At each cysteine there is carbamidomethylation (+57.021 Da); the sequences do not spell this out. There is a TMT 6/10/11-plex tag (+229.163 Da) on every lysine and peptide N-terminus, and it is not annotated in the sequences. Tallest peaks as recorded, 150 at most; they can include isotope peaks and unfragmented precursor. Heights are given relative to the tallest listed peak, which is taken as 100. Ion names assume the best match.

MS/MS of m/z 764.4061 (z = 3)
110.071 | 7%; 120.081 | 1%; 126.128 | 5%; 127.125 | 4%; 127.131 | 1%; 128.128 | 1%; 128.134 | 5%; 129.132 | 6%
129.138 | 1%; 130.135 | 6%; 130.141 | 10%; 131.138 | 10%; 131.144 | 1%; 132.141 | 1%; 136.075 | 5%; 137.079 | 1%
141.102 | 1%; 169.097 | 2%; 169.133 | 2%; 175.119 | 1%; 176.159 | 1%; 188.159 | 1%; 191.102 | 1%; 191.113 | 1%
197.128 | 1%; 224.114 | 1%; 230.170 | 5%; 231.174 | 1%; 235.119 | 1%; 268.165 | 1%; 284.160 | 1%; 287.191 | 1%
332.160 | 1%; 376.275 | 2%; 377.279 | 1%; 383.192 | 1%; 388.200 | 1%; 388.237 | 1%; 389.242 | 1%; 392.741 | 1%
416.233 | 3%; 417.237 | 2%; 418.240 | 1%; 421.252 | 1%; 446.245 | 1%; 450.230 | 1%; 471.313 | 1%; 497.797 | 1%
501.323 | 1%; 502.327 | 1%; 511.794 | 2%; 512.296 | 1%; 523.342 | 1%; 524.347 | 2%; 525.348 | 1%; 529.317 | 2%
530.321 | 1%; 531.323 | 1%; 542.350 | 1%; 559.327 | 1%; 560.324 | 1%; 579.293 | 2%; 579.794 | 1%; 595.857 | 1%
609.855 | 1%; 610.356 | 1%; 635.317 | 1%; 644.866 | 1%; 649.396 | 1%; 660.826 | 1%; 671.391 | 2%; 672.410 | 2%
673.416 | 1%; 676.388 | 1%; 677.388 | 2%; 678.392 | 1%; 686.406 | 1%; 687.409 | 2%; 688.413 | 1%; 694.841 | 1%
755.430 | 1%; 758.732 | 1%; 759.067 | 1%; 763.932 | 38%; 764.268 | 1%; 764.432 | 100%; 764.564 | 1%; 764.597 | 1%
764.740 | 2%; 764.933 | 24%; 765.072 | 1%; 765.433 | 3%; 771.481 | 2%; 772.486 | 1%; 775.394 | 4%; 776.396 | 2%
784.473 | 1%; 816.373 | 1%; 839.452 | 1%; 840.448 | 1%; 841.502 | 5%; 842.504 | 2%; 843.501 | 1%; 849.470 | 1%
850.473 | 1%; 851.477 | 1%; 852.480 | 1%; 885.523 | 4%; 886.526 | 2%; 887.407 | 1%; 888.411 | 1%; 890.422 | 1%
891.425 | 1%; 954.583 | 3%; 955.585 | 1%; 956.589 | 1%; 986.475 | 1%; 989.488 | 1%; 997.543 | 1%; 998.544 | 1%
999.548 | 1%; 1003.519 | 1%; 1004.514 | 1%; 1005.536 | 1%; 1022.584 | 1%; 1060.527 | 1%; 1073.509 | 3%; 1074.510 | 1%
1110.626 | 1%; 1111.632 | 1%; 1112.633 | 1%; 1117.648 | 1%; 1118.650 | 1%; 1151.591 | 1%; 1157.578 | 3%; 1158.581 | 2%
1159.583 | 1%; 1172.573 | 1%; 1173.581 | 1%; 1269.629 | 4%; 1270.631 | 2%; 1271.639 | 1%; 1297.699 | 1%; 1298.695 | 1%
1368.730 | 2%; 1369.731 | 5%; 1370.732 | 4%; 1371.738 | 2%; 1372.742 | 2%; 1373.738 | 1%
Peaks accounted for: 110.071 immonium H, 120.081 immonium F, 126.128 tag reporter, 127.125 tag reporter, 127.131 tag reporter, 128.128 tag reporter, 128.134 tag reporter, 129.132 tag reporter, 129.138 tag reporter, 130.135 tag reporter, 130.141 tag reporter, 131.138 tag reporter, 131.144 tag reporter, 132.141 tag reporter isotope, 175.119 y1, 230.170 whole tag, 231.174 whole tag isotope, 284.160 internal PVS, 446.245 b2, 511.794 b7++, 512.296 b7++ isotope, 559.327 b3, 609.855 b9++, 610.356 b9++ isotope, 635.317 y11++, 672.410 b4, 673.416 b4 isotope, 694.841 y12-H2O++, 758.732 parent-NH3+++, 759.067 parent-NH3+++ isotope, 771.481 b5, 772.486 b5 isotope, 816.373 y6, 885.523 b6, 886.526 b6 isotope, 887.407 y7, 888.411 y7 isotope, 986.475 y8, 1022.584 b7, 1073.509 y9, 1074.510 y9 isotope, 1172.573 y10, 1173.581 y10 isotope, 1269.629 y11, 1270.631 y11 isotope, 1271.639 y11 2nd isotope
Best match: SELLVNHPVSVASMFFER
Confidence in the match: confident, 99%
PTMs: only the fixed ones
Formula: C101[13C]4H164N25[15N]O29S
Precursor mass error: -0.8 ppm
Bonds covered: 12 of 17
Probably co-isolated: GELFYYFK/2 at m/z 762.93, with 376.275 y1, 416.233 b2, 523.342 y2, 529.317 b3, 676.388 b4, 686.406 y3, 839.452 b5, 849.470 y4

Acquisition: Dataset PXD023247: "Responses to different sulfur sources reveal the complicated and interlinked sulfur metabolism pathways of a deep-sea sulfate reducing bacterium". The sample derives from Oceanidesulfovibrio marinus. Sample conditions: run type: fraction series; strain: CS1; material: cells. The sample was digested using trypsin. Precursors were fragmented using HCD; instrument: Q Exactive Plus.